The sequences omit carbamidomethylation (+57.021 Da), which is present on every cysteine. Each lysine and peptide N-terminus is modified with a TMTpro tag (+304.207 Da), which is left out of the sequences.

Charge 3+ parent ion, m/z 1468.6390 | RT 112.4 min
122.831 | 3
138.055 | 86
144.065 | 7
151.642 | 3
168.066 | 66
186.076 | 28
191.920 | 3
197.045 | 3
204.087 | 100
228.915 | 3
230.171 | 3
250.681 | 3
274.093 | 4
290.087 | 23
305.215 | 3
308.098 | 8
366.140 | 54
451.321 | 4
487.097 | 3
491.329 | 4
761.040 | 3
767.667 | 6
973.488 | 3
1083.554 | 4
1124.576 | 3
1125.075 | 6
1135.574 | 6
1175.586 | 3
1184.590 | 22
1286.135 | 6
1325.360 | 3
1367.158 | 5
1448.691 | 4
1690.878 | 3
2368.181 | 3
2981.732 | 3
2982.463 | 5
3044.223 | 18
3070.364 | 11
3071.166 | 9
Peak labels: none made
Suggested sequence: not identified

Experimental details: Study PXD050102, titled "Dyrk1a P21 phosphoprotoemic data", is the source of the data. Organism: Mus musculus. Recorded for this sample: material: whole brain; time: postnatal day 21; extract: phosphopeptide immunoaffinity enrichment. The protein sample was treated with trypsin for digestion. Instrument used: Orbitrap Fusion. Fragmentation used: HCD.